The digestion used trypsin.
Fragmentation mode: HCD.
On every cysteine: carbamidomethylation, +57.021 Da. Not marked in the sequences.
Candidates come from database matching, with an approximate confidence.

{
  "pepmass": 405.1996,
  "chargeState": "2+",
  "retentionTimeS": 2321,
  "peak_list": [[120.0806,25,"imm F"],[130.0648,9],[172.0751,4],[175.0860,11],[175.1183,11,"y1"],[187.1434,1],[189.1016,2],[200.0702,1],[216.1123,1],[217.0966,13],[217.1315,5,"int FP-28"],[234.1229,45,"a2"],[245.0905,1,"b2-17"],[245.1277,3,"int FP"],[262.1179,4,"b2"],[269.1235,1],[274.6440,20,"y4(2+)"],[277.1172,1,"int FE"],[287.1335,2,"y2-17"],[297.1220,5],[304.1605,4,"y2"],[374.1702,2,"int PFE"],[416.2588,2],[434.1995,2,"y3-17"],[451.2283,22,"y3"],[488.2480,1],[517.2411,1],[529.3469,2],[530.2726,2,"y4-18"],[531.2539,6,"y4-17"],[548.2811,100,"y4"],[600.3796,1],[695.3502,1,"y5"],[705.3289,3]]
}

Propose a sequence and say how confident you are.
#1 NFPFER, 99%

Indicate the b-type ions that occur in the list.
b2.

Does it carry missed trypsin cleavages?
None.

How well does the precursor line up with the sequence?
The theoretical value, m/z 405.2007, yields a relative error of -2.6 ppm.

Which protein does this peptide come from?
U5 small nuclear ribonucleoprotein 200 kDa helicase (SNRNP200, O75643), residues 1147 to 1152.